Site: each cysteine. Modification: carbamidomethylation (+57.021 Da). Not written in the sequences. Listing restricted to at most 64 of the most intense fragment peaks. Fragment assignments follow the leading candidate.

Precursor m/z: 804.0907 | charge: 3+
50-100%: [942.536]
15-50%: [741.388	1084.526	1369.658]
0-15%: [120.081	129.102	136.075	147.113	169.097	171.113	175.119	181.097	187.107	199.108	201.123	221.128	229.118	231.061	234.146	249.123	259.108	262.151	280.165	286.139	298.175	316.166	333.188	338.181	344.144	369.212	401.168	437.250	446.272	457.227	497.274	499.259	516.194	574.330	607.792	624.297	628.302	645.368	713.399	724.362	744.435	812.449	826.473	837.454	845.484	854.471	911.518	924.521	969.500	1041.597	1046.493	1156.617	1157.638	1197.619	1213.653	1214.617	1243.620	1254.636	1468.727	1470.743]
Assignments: 175.119 (y1), 262.151 (y2), 333.188 (y3), 446.272 (y4), 574.330 (y5), 645.368 (y6), 744.435 (y7), 845.484 (y8), 942.536 (y9), 1041.597 (y10), 1213.653 (y12), 499.259 (b4), 628.302 (b5), 741.388 (b6), 854.471 (b7), 969.500 (b8), 1084.526 (b9), 1197.619 (b10), 1254.636 (b11), 1369.658 (b12), 1468.727 (b13), 924.521 (y9-H2O), 724.362 (b6-NH3), 826.473 (a7), 171.113 (internal LG), 181.097 (internal PT-H2O), 199.108 (internal PT), 201.123 (internal TV), 229.118 (internal LD), 231.061 (internal DD), 280.165 (internal VPT-H2O), 286.139 (internal DLG), 298.175 (internal VPT), 344.144 (internal LDD), 369.212 (internal PTVA), 401.168 (internal DDLG), 457.227 (internal LLDD), 497.274 (internal PTVAQ)
Proposed peptide: DRLNELLDDLGDVPTVAQLASR
P(correct): 99%
Modifications: none; Molecular formula: C102H172N30O37; Monoisotopic mass: 2409.2500 Da; Share of listed intensity explained: 86%; Bonds covered: 18 of 21; Protein match: Ras GTPase-activating-like protein IQGAP1 (LOC118276012, A0A9R0EZ12); Position in protein: 1314-1335; Protein's organism: Spodoptera frugiperda; Order not shown by the fragments: D1-N4

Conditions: Species listed for the study: Spodoptera frugiperda and Trichoplusia ni. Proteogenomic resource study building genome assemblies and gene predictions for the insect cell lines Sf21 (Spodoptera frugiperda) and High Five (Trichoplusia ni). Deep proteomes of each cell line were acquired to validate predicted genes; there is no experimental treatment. Recorded for this sample: strain: Sf21; material: cells; extract: tryptic peptides, high pH reversed-phase prefractionated; method: MaxQuant Andromeda peak list, HCD FTMS. Enzyme: trypsin. Multiply charged fragments may be listed at their singly charged m/z, since the data were charge-deconvoluted.